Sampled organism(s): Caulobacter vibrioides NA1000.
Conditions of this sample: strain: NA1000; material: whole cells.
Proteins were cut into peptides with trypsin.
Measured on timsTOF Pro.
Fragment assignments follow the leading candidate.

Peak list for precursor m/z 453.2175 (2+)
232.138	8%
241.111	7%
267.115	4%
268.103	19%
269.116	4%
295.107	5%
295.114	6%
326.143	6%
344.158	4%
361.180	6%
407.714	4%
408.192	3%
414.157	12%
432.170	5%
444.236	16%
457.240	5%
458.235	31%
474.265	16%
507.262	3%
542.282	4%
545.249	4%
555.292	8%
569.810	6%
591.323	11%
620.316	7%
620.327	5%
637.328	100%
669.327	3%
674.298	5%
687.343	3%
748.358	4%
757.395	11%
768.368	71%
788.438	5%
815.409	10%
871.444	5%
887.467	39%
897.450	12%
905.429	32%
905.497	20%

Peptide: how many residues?
It has 7 residues.

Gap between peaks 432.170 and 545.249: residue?
Peak-to-peak difference 113.079; matches leucine or isoleucine (L/I), residue mass 113.084.

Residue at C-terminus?
R (arginine).

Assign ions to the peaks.
232.138 -> y2 +GR, 361.180 -> y3 +E, 474.265 -> y4 +L, 637.328 -> y5 +Y, 768.368 -> y6 +M, 432.170 -> b3 +HMY, 545.249 -> b4 +L, 674.298 -> b5 +E, 344.158 -> y3-17, 457.240 -> y4-17, 620.316 -> y5-17, 414.157 -> b3-18, 241.111 -> a2, 905.429 -> parent, 408.192 -> internal-MYL

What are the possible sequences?
1. HMYLEGR [confident]